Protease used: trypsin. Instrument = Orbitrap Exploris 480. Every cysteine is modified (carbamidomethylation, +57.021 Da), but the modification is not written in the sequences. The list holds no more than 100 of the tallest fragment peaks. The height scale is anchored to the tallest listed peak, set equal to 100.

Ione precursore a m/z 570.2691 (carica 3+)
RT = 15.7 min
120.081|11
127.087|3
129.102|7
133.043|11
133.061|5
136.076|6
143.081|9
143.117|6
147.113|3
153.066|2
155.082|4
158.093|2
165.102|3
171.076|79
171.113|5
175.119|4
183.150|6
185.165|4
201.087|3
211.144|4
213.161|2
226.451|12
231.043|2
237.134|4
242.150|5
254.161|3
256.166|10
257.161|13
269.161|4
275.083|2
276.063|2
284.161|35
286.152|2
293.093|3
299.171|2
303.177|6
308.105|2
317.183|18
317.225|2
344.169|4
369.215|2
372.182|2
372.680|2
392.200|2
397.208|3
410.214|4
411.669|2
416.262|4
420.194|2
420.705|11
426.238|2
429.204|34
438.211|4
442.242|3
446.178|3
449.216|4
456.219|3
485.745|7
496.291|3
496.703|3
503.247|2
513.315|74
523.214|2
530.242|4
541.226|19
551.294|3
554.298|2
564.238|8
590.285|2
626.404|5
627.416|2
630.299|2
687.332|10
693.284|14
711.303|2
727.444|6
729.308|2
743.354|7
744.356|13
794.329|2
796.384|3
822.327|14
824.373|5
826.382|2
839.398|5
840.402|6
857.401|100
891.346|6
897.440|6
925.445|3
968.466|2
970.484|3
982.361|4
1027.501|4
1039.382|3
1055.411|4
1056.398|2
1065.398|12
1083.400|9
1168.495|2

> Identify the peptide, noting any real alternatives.
RYEDEECTLPIAGR - 99%

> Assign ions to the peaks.
175.119 [y1], 303.177 [y3], 416.262 [y4], 513.315 [y5], 257.161 [y5++], 626.404 [y6], 727.444 [y7], 449.216 [b3], 564.238 [b4], 693.284 [b5], 822.327 [b6], 411.669 [b6++], 982.361 [b7], 1083.400 [b8], 158.093 [y1-NH3], 286.152 [y3-NH3], 496.291 [y5-NH3], 1065.398 [b8-H2O], 794.329 [a6], 1055.411 [a8], 242.150 [int(IAG)], 133.043 [Imm-C(cam)], 136.076 [Imm-Y]

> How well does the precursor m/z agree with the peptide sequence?
theoretical_mz=570.2702; error=-1.8 ppm.

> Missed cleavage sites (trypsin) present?
Cleavage did not occur after R1; the total is 1.